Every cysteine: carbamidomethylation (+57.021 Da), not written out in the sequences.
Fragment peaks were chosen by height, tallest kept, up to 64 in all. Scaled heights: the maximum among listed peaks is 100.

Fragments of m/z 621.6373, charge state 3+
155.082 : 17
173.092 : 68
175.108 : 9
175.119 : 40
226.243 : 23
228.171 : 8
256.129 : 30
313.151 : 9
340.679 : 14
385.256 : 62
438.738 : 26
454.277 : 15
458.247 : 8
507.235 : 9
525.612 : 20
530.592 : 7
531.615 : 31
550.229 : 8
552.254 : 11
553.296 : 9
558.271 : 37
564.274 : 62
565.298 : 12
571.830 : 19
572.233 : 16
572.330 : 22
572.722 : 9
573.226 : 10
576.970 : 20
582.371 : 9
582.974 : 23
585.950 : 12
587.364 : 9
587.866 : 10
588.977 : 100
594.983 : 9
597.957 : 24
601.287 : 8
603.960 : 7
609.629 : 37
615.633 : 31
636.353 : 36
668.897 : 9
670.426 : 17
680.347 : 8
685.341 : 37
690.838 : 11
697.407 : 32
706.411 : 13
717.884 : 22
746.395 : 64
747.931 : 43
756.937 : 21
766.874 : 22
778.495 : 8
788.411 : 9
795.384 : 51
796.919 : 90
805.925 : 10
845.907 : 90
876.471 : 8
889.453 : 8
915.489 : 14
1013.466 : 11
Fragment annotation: 155.082 is b_2-H2O; 173.092 is b_2; 175.119 is y_1; 228.171 is int(VK); 256.129 is b_3-H2O; 313.151 is b_4-H2O; 340.679 is y_5++; 385.256 is y_3; 438.738 is y_7++; 454.277 is y_4-H3PO4; 530.592 is y_13+++; 552.254 is y_4; 564.274 is y_14+++; 582.371 is y_5-H3PO4; 588.977 is prec-H3PO4+++; 597.957 is y_15+++; 615.633 is prec-H2O+++; 636.353 is y_11-H3PO4++; 680.347 is y_5; 685.341 is y_11++; 690.838 is b_13-H3PO4++; 717.884 is y_12-H3PO4++; 746.395 is y_13-H3PO4++; 766.874 is y_12++; 778.495 is y_7-H3PO4; 795.384 is y_13++; 796.919 is y_14-H3PO4++; 845.907 is y_14++; 876.471 is y_7; 889.453 is b_9-H3PO4
Proposed peptide: ATTGYGLRS[Phospho]PVKS[Phospho]PIR
Certainty: 99%
Lower-ranked matches: nothing close
Modified residues: phosphorylation on S9 and phosphorylation on S13; Monoisotopic mass: 1861.8853 Da; Matched intensity: 64%; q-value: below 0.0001; Residues the ladder does not order: G6-S9, P10-V11, P14-I15

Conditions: Organism: Arabidopsis thaliana. Sample conditions: strain: Col-0; genotype: wild type; material: shoot; treatment: abscisic acid (ABA); dose: 50 µM; time: 90 min; extract: phosphopeptide enrichment (HAMMOC). For digestion, trypsin was used. Instrument = Q Exactive; fragmentation = HCD.